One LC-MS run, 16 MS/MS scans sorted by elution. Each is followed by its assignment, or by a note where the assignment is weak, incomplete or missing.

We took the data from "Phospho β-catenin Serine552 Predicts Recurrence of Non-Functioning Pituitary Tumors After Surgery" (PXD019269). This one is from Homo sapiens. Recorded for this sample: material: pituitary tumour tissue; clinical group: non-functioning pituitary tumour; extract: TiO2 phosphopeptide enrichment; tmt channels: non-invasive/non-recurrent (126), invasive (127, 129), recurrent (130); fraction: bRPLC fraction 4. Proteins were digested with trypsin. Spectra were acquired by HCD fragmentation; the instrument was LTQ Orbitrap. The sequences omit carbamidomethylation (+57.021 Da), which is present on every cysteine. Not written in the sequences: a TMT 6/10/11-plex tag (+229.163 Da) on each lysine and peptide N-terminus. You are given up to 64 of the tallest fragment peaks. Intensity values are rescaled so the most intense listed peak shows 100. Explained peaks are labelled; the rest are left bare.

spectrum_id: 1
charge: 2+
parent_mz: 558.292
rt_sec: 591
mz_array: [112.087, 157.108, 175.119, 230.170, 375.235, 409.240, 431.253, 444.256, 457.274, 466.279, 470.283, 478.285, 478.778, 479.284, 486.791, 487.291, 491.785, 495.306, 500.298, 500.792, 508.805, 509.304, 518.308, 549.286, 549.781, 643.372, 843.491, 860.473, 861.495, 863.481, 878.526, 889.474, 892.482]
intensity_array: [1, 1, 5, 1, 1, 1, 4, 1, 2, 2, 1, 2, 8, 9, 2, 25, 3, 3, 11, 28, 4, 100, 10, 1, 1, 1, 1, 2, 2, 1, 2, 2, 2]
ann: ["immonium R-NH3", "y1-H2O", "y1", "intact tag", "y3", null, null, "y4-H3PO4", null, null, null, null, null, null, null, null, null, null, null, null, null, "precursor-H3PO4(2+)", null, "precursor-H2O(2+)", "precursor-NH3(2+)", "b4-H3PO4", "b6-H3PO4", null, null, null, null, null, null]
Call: SRTS(+79.97)VTR - 0.70; else S(+79.97)RTSVTR - 0.15; else none of these - 0.15
From protein: Serine/arginine repetitive matrix protein 2 (SRRM2, Q9UQ35); Protein positions: 1902-1908

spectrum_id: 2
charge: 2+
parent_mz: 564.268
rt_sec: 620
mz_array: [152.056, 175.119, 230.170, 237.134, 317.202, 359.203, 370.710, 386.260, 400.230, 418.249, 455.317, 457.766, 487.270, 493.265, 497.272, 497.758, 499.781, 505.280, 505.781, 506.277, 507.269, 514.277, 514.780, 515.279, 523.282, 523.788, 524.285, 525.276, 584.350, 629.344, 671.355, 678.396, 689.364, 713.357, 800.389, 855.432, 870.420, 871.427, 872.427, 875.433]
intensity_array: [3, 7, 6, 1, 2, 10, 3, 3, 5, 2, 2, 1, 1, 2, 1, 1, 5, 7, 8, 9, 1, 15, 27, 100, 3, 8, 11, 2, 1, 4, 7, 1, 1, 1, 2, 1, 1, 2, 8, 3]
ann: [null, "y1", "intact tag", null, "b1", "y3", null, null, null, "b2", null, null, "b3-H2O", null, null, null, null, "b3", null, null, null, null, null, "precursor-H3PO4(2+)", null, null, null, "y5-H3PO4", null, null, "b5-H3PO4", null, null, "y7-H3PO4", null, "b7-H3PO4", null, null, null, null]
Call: STSPS(+79.97)PSR - 0.90; else STSPSPS(+79.97)R - 0.05
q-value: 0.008

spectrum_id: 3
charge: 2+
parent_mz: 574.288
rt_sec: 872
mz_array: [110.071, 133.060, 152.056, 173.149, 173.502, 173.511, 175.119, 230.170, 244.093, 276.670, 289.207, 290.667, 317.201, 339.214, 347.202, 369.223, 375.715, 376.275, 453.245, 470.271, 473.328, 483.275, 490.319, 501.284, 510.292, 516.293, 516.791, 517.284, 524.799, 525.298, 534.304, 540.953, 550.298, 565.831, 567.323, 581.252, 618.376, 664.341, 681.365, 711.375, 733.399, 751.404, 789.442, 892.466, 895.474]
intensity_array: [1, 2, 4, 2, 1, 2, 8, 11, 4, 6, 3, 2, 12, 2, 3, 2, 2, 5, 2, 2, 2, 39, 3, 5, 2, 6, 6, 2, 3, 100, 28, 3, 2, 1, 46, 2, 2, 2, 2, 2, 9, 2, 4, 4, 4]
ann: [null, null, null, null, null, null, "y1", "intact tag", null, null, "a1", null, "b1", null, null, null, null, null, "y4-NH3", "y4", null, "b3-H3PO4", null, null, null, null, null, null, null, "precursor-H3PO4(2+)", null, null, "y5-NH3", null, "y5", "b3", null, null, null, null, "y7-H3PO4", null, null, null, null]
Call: SPS(+79.97)PPPTR - 0.90
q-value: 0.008; From protein: Serine/arginine repetitive matrix protein 1 (SRRM1, Q8IYB3); Protein positions: 549-556

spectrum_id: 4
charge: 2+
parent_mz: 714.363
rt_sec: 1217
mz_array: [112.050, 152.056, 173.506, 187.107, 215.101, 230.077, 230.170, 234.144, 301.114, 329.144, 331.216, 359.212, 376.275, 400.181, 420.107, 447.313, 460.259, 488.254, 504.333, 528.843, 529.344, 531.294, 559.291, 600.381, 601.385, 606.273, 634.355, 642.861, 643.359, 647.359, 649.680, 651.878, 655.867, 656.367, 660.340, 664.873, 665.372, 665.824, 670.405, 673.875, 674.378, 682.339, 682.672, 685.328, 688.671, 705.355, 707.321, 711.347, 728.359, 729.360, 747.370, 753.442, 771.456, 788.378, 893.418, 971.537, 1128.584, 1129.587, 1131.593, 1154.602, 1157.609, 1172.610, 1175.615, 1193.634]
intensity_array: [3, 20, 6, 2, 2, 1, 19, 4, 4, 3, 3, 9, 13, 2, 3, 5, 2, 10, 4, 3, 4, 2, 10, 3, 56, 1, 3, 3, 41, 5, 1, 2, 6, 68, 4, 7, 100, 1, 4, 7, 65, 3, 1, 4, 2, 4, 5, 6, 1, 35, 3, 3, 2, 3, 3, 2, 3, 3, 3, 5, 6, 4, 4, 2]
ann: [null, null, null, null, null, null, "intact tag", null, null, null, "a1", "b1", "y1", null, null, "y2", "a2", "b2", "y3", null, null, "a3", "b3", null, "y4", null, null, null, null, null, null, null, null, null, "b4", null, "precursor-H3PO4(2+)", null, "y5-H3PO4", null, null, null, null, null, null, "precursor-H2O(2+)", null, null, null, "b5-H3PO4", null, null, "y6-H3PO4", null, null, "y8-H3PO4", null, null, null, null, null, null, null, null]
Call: EEATS(+79.97)PGAK - 0.99
From protein: Transcription factor 20 (TCF20, Q9UGU0); Protein positions: 579-587

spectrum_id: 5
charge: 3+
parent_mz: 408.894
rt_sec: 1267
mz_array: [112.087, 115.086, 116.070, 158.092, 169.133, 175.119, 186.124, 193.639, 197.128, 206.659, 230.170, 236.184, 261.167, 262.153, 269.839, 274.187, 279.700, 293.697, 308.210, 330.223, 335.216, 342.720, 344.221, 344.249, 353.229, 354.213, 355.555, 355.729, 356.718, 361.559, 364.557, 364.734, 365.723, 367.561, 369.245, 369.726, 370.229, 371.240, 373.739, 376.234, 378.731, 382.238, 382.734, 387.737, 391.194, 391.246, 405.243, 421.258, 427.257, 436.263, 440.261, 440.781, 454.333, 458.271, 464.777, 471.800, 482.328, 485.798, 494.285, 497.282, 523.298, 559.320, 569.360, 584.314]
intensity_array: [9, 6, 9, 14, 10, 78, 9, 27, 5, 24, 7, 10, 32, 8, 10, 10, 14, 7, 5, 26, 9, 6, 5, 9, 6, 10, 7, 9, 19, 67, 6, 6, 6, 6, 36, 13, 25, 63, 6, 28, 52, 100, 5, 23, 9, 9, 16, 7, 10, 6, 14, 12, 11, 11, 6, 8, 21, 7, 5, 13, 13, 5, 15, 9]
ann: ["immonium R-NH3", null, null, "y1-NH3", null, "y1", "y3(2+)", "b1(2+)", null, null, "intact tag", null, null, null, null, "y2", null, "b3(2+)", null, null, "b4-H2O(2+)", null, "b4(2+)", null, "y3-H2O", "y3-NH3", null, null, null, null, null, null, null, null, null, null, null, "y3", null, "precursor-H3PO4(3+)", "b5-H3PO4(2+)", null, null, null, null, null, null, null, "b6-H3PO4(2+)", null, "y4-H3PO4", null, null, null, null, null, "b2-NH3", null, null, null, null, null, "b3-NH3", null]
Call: RLSTS(+79.97)PVR - 0.80; else RLS(+79.97)TSPVR - 0.10; else RLST(+79.97)SPVR - 0.10
From protein: Band 4.1-like protein 3 (EPB41L3, Q9Y2J2); Protein positions: 758-765

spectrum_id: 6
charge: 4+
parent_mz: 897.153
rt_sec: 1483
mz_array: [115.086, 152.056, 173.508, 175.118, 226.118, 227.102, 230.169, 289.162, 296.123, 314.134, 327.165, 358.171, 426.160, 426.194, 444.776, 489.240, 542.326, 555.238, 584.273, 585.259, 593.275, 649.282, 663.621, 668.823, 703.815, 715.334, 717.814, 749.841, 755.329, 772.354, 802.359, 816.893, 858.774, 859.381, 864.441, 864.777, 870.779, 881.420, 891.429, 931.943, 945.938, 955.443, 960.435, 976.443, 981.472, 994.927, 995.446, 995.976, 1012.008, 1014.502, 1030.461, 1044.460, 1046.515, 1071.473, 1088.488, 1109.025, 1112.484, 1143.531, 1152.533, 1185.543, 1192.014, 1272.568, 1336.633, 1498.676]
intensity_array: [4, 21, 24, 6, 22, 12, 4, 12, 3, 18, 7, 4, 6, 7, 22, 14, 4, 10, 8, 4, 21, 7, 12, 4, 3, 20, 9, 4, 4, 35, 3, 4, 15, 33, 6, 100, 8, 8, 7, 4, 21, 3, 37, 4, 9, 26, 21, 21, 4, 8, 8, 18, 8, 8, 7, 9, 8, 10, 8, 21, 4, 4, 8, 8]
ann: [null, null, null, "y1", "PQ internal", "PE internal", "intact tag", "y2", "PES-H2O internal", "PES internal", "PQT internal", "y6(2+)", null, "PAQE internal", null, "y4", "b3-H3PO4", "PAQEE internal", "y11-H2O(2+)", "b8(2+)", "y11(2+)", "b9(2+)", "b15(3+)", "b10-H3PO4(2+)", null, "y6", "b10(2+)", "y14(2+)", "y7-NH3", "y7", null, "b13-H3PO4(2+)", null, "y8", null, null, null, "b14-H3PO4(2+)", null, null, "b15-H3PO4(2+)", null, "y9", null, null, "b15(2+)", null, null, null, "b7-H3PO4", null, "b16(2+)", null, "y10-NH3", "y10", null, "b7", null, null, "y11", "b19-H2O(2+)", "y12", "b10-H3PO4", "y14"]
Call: RSS(+79.97)EEVDGQHPAQEEVPESPQTSGPEAENR - 0.55; else RS(+79.97)SEEVDGQHPAQEEVPESPQTSGPEAENR - 0.45
From protein: CapZ-interacting protein (RCSD1, Q6JBY9); Protein positions: 266-295

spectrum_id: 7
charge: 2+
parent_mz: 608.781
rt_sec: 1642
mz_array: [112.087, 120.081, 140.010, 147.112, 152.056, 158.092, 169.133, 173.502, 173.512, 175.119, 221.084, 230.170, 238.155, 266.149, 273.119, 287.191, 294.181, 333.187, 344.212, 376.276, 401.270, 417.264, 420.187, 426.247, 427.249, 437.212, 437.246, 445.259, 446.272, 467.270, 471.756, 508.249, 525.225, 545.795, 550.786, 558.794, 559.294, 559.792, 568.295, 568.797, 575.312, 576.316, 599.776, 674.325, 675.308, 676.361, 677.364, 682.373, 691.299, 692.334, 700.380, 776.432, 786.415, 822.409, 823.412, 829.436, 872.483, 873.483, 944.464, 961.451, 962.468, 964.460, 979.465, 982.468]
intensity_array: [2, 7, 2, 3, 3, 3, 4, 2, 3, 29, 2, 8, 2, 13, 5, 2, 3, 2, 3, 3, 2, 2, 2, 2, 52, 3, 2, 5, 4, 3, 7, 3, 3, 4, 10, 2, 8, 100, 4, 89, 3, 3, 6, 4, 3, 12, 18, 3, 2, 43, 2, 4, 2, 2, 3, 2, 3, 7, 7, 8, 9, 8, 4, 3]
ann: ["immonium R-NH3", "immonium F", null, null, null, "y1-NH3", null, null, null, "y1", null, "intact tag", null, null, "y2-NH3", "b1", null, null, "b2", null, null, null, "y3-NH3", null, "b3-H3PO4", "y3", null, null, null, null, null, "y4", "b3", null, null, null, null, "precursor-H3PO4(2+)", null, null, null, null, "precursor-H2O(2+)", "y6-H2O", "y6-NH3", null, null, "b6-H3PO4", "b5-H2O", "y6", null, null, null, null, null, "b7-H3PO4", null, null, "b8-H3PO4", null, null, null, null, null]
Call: GGT(+79.97)PSAFDR - 0.99
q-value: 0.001

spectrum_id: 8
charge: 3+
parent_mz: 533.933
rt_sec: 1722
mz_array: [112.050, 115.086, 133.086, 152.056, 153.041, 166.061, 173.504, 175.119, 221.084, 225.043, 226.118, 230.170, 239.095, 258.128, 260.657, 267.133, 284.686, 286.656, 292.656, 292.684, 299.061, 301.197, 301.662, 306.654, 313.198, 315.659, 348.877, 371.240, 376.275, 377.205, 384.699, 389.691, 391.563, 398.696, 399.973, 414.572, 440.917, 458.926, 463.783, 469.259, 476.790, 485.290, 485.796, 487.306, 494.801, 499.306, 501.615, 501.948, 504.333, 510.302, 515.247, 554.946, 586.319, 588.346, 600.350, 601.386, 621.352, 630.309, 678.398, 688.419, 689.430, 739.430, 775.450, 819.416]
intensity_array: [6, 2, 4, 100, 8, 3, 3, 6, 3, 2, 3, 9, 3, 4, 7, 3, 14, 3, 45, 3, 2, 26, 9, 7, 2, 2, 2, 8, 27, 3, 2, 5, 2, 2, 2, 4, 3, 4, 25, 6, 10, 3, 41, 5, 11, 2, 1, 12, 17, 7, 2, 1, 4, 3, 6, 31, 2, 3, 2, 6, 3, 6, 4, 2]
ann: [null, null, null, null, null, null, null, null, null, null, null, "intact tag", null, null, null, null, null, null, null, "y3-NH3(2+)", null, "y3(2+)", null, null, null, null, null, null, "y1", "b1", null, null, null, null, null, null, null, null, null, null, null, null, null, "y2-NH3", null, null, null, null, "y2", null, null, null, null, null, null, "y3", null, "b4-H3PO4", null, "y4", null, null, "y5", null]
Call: M(+15.99)SS(+79.97)PPSSPQK - 0.75; else M(+15.99)S(+79.97)SPPSSPQK - 0.20
From protein: Fibronectin type-III domain-containing protein 3A (FNDC3A, Q9Y2H6); Protein positions: 201-210

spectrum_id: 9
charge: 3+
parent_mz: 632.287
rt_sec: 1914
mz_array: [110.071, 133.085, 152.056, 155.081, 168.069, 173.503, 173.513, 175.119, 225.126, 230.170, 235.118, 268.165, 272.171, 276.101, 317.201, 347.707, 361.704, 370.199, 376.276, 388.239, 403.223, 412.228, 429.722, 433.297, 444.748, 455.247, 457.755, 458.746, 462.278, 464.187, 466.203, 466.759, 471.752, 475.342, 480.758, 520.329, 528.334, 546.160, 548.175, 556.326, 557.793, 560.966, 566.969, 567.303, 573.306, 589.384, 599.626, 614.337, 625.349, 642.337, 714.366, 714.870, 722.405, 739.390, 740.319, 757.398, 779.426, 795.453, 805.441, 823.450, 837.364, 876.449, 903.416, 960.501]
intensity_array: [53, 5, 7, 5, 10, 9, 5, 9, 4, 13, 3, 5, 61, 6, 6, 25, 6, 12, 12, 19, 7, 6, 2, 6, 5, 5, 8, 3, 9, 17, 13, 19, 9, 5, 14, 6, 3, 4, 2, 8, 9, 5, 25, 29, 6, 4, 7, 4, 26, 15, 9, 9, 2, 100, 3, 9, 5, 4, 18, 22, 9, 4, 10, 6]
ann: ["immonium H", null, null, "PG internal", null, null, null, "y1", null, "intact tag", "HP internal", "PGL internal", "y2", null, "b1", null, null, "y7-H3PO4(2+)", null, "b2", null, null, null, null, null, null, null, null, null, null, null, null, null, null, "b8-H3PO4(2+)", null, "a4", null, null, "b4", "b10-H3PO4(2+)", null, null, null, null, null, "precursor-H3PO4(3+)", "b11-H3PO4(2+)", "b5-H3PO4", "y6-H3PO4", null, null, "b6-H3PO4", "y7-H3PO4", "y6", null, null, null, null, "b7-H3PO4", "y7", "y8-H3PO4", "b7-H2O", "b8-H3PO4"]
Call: SAPAS(+79.97)PTHPGLMS(+79.97)PR - 0.99
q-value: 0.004; From protein: Forkhead box protein K1 (FOXK1, P85037); Protein positions: 416-430

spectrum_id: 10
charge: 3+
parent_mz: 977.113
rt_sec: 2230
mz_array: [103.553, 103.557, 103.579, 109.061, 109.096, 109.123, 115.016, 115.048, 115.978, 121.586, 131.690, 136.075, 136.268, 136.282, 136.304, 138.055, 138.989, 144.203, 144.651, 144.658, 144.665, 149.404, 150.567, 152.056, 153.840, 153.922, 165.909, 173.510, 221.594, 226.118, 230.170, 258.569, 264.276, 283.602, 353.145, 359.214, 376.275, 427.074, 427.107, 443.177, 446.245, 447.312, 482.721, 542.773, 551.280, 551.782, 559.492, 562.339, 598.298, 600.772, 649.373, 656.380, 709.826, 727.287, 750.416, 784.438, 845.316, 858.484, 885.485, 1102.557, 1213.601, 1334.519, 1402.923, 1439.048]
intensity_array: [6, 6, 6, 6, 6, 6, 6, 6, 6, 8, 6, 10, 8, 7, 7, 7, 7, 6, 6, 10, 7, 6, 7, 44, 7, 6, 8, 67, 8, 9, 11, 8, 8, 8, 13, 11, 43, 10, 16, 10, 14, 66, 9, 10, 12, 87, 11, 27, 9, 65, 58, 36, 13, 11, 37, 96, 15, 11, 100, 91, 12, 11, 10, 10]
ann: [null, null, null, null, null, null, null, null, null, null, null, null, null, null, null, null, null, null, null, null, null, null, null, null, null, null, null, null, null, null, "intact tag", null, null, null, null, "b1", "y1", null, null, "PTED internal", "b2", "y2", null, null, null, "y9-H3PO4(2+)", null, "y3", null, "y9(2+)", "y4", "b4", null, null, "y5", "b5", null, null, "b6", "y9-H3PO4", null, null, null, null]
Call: ESPLQTPTEDGSEEPGS(+79.97)ETSDAK - 0.98
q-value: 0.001; From protein: Microtubule-associated protein tau (MAPT, P10636); Protein positions: 45-67

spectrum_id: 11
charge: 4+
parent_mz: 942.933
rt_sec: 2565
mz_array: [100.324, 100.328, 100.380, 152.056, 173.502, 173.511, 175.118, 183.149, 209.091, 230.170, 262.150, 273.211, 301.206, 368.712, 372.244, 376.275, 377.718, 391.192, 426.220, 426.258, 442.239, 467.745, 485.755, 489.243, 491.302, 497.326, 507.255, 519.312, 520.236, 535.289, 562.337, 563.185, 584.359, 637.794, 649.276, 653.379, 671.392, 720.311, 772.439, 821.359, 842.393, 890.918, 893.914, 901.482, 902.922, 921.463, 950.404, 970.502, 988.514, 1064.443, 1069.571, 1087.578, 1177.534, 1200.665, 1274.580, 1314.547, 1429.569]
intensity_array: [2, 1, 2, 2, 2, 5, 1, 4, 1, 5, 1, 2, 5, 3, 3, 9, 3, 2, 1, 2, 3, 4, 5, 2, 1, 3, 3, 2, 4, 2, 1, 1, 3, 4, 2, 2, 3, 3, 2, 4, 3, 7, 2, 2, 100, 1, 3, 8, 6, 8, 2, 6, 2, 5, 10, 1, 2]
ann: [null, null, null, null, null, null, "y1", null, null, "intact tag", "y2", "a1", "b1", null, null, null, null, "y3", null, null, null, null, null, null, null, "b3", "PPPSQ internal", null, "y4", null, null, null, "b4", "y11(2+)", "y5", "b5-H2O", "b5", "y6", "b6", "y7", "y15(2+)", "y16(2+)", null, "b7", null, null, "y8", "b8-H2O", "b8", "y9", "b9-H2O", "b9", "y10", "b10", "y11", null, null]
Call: APVSSTESVIQSNT(+79.97)PT(+79.97)PPPSQPLNETAEEESR - 0.40; else APVSSTESVIQS(+79.97)NTPT(+79.97)PPPSQPLNETAEEESR - 0.30; else APVSSTESVIQS(+79.97)NT(+79.97)PTPPPSQPLNETAEEESR - 0.25
From protein: Echinoderm microtubule-associated protein-like 4 (EML4, Q9HC35); Protein positions: 884-915

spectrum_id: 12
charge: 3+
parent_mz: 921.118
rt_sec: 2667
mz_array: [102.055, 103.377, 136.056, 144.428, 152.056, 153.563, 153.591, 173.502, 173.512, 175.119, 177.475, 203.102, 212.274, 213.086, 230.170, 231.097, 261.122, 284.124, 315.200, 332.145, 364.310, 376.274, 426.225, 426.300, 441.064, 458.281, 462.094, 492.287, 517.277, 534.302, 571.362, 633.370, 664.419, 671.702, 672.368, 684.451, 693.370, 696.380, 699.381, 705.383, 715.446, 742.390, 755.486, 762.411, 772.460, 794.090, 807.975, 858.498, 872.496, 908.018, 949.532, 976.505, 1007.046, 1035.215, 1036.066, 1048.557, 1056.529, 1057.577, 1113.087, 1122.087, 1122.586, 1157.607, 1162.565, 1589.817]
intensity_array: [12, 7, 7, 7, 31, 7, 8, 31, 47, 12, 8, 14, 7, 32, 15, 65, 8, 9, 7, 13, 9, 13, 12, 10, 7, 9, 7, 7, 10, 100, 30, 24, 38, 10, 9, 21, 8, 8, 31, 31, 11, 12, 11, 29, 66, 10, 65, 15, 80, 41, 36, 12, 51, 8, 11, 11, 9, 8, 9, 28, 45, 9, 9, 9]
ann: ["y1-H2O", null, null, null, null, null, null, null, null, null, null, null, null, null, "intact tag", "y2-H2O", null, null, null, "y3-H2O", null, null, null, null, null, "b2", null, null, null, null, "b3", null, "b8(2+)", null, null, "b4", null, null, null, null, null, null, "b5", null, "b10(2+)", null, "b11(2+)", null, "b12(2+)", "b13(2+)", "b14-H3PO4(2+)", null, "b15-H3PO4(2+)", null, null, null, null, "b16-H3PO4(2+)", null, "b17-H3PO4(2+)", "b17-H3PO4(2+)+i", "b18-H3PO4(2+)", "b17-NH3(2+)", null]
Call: EVLLASQKTDAEAT(+79.97)DTEATET - 0.95
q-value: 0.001; From protein: Small ribosomal subunit protein bS16m (MRPS16, Q9Y3D3); Protein positions: 117-137

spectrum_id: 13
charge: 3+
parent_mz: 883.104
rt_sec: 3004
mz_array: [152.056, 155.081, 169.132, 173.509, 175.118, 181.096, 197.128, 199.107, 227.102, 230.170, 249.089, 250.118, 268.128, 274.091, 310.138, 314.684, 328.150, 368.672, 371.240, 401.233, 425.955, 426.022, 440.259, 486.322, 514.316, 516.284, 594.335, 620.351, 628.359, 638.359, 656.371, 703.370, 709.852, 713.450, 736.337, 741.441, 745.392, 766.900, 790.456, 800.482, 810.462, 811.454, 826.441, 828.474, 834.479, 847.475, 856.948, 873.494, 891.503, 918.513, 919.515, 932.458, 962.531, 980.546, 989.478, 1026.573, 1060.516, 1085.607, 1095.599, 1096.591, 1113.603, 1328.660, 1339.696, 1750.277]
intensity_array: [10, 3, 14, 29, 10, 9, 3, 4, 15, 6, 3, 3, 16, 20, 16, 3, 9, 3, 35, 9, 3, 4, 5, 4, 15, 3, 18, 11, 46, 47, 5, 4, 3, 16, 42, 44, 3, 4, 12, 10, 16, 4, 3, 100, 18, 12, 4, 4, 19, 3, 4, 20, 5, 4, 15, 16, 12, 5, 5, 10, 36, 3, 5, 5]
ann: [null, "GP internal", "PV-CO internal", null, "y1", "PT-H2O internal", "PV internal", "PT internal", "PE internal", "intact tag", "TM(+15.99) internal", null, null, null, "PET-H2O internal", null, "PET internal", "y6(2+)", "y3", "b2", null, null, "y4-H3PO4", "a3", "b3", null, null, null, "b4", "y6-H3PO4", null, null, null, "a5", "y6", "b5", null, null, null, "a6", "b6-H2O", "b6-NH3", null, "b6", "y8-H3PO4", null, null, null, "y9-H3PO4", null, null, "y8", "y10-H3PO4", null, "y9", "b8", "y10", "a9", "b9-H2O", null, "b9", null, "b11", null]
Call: GNLNLSPTSPETM(+15.99)AGPVPTS(+79.97)PVR - 0.98
From protein: Intermembrane lipid transfer protein VPS13B (VPS13B, Q7Z7G8); Protein positions: 1244-1266

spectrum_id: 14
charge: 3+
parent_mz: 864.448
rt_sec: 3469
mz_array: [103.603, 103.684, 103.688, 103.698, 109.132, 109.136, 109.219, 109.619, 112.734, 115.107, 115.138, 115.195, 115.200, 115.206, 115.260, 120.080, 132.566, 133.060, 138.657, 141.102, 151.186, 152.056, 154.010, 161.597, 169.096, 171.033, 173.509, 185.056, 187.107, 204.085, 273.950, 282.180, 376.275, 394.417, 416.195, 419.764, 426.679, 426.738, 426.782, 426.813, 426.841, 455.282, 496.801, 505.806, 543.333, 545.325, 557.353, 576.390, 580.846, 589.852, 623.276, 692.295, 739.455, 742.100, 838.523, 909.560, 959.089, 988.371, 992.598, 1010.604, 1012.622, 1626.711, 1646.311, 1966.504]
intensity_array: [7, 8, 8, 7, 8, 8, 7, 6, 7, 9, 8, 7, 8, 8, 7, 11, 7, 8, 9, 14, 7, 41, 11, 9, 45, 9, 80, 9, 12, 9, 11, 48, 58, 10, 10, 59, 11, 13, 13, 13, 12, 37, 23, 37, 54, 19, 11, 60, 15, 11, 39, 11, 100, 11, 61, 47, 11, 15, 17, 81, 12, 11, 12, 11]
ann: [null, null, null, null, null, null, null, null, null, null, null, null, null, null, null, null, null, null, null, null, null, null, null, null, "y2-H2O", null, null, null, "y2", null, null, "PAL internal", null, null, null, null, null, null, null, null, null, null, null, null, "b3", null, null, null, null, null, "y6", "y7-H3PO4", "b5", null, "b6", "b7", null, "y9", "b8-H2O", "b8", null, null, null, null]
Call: LAEPVVATPALVAAAPTS(+79.97)PDHSPA - 0.85; else none of these - 0.15
From protein: Voltage-dependent calcium channel beta subunit-associated regulatory protein (CBARP, Q8N350); Protein positions: 682-705

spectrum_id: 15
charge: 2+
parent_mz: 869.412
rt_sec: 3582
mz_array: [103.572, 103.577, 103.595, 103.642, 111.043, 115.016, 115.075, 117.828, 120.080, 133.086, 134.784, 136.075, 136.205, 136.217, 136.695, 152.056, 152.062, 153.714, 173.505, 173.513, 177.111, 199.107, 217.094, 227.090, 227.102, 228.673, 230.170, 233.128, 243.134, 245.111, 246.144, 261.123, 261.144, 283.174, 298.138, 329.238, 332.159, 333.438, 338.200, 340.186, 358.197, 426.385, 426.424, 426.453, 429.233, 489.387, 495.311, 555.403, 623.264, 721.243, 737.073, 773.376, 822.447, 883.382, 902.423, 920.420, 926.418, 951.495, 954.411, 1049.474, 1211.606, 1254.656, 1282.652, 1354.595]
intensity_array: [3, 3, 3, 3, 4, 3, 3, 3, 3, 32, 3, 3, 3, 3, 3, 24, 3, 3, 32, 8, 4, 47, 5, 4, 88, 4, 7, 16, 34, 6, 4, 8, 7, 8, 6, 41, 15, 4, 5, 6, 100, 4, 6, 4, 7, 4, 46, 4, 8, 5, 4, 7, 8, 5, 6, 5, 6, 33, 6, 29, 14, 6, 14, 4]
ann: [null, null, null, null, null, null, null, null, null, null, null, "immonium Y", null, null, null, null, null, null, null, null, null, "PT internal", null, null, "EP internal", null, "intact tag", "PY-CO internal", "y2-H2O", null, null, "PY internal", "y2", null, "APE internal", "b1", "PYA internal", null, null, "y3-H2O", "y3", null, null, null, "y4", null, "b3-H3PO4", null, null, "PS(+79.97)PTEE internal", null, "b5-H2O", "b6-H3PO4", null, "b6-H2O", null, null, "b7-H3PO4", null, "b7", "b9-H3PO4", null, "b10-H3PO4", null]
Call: VPS(+79.97)PTEEPYAPEL - 0.99
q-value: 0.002; From protein: Molybdate-anion transporter (MFSD5, Q6N075); Protein positions: 438-450

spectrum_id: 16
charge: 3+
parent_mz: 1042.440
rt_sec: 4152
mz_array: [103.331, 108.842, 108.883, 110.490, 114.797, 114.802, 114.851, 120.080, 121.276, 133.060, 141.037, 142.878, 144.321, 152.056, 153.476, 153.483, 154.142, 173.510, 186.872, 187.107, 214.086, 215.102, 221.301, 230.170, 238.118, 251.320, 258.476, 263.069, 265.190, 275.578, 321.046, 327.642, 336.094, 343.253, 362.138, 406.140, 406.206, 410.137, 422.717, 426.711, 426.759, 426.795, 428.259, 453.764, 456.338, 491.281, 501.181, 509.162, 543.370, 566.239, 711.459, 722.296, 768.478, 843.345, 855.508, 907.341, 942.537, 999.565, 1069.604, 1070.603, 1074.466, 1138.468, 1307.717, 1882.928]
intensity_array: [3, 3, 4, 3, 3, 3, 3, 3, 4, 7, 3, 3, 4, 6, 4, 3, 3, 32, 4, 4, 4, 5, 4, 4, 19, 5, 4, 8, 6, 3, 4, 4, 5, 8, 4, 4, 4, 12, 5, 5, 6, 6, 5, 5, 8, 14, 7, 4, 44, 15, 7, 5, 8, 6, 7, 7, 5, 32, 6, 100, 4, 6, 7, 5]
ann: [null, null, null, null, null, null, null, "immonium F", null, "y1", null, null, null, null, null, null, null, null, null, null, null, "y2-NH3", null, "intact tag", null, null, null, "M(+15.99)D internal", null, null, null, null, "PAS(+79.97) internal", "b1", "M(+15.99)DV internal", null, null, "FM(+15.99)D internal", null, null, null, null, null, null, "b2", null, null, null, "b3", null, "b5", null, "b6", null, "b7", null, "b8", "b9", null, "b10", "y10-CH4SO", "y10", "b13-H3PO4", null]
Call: LLSPAGSSGAPAS(+79.97)PACSS(+79.97)PPSSEFM(+15.99)DVN - 0.65; else LLSPAGSSGAPAS(+79.97)PACS(+79.97)SPPSSEFM(+15.99)DVN - 0.10; else LLSPAGSSGAPASPACS(+79.97)S(+79.97)PPSSEFM(+15.99)DVN - 0.05; else none of these - 0.20
From protein: Ubiquitin carboxyl-terminal hydrolase 11 (USP11, P51784); Protein positions: 936-963